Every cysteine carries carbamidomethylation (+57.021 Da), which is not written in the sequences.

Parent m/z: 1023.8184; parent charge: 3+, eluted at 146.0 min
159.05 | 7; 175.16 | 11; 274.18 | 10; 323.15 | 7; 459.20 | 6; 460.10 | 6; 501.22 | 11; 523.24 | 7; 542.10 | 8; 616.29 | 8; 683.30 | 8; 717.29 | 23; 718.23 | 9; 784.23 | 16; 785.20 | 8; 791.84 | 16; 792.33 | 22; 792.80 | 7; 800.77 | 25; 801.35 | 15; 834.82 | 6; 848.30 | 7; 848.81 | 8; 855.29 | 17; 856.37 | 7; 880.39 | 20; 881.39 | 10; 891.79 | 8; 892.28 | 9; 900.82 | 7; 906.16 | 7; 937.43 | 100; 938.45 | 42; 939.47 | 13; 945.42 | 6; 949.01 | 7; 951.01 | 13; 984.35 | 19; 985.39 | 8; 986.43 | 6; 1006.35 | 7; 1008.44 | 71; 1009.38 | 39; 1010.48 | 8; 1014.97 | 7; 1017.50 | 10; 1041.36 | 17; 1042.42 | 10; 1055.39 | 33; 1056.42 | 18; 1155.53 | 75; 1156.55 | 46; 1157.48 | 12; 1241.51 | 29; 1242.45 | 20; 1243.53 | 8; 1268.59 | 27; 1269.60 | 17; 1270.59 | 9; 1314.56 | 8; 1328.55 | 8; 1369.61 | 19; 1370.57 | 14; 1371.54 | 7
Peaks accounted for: 175.16 -> y1 +R | 274.18 -> y2 +V | 501.22 -> y4 +NL | 616.29 -> y5 +D | 717.29 -> y6 +T | 880.39 -> y7 +Y | 937.43 -> y8 +G | 1008.44 -> y9 +A | 1155.53 -> y10 +F | 1268.59 -> y11 +L | 1369.61 -> y12 +T | 523.24 -> b5 | 683.30 -> b6 +C | 784.23 -> b7 +T | 984.35 -> b9 +SL | 1055.39 -> b10 +A | 1241.51 -> b11 +W | 1328.55 -> b12 +S | 900.82 -> b17²⁺ | 891.79 -> b17-H2O²⁺ | 1017.50 -> precursor-H2O³⁺ | 159.05 -> Imm-W | 718.23 -> y6 isotope | 785.20 -> b7 isotope | 881.39 -> y7 isotope | 938.45 -> y8 isotope | 985.39 -> b9 isotope | 1009.38 -> y9 isotope | 1056.42 -> b10 isotope | 1156.55 -> y10 isotope | 1242.45 -> b11 isotope | 1269.60 -> y11 isotope | 1370.57 -> y12 isotope
Potential peptides:
#1 AEPPQCTSLAWSADGQTLFAGYTDNLVR at M+1 0.90
Theoretical neutral mass: 3067.4345 Da | Backbone bonds with an ion: 18 of 27 | Stretches of unproven order: A1-Q5, S8-L9, A13-Q16, N25-L26

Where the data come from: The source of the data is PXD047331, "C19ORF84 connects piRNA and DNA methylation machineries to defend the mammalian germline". Source species: Mus musculus. Protease: trypsin. Acquired on Orbitrap Fusion Lumos with HCD. Fragment tolerance: 0.5 m/z.